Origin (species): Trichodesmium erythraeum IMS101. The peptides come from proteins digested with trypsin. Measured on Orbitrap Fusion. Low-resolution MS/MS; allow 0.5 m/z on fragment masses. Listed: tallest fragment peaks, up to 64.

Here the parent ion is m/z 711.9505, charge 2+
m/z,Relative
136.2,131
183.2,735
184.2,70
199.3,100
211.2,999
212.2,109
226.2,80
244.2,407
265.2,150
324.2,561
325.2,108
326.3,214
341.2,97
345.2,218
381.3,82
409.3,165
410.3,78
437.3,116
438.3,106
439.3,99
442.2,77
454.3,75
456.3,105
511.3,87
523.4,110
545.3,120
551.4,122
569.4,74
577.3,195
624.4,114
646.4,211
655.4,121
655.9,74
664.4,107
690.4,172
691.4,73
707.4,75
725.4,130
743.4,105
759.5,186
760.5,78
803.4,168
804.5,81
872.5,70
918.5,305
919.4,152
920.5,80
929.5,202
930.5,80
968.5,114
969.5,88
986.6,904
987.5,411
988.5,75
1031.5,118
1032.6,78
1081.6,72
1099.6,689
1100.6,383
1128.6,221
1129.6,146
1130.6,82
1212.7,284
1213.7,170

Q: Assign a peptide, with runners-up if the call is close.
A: IPLIGGLLTSLTPK
Posterior probability: 99%
Also possible: none in contention

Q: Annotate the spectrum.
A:
| m/z | ion |
|---|---|
| 183.2 | a2 |
| 211.2 | b2 |
| 226.2 | y2-H2O |
| 244.2 | y2 |
| 324.2 | b3 |
| 345.2 | y3 |
| 409.3 | a4 |
| 437.3 | b4 |
| 523.4 | a6 |
| 545.3 | y5 |
| 551.4 | b6 |
| 646.4 | y6 |
| 655.4 | y13²⁺ |
| 664.4 | b7 |
| 759.5 | y7 |
| 760.5 | y7 M+1 |
| 872.5 | y8 |
| 929.5 | y9 |
| 930.5 | y9 M+1 |
| 968.5 | y10-H2O |
| 986.6 | y10 |
| 987.5 | y10 M+1 |
| 1081.6 | y11-H2O |
| 1099.6 | y11 |
| 1100.6 | y11 M+1 |
| 1212.7 | y12 |
| 1213.7 | y12 M+1 |